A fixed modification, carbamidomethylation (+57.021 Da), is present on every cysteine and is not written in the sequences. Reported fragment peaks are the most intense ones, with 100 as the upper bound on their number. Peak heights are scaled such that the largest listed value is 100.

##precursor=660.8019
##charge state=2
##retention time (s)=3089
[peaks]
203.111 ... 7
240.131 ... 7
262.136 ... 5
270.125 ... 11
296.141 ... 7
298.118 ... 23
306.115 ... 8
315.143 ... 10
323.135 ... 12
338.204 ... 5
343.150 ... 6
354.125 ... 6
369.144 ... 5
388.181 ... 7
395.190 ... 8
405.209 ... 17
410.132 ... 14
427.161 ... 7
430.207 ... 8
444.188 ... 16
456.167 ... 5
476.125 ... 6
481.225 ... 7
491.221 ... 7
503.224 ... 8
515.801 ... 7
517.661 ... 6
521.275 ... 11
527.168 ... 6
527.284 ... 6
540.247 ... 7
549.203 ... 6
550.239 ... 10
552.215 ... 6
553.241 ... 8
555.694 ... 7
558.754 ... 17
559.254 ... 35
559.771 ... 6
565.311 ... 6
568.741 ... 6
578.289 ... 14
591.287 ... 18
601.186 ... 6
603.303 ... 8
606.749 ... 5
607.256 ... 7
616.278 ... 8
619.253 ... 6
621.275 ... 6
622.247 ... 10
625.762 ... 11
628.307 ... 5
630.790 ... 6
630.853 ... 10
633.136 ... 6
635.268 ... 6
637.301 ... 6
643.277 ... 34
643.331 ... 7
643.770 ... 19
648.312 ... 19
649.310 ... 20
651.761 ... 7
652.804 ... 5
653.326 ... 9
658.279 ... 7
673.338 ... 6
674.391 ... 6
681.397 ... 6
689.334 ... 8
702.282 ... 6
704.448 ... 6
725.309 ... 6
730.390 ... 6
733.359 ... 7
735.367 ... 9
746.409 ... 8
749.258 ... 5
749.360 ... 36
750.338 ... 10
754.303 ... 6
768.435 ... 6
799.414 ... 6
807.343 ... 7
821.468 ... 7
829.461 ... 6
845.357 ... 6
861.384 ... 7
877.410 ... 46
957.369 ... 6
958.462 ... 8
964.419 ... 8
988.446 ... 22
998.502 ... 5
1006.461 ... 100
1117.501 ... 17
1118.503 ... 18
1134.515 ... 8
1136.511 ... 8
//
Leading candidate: WQEQTGWTER - firm, 99%
Modifications: none
Molecular formula: C58H81N17O19
Calculated monoisotopic mass: 1319.5895 Da
Precursor mass error: -0.2 ppm
Matched intensity: 40%
Bonds covered: 7 of 9
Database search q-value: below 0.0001
From protein: Glycerol dehydrogenase 1 (gld1, O13702)
Residues: 424-433
Precursor neutral mass: 1319.589 Da
Order taken from the database: T8-R10
Annotated peaks:
* 298.118 = b2-NH3
* 315.143 = b2
* 388.181 = y3-NH3
* 405.209 = y3
* 427.161 = b3-NH3
* 430.207 = y7-H2O++
* 444.188 = b3
* 558.754 = y9-H2O++
* 559.254 = y9-NH3++
* 591.287 = y4
* 648.312 = y5
* 749.360 = y6
* 877.410 = y7
* 988.446 = y8-H2O
* 1006.461 = y8
* 1117.501 = y9-NH3
* 1118.503 = y9-NH3 13C
* 1134.515 = y9

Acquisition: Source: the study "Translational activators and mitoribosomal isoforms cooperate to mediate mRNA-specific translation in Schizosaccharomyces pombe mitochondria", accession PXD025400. Derived from Schizosaccharomyces pombe 927. Anti-cMyc immunoprecipitation from mitochondria (Mg2+), short SDS-PAGE migration, Coomassie staining, in-gel trypsin digestion; nanoElute C18 Aurora column 100 min gradient, timsTOF Pro PASEF DDA, m/z 100-1700. Conditions of this sample: material: mitochondria; extract: anti-cMyc immunoprecipitate. Proteolysis was carried out with trypsin. Acquired on timsTOF Pro.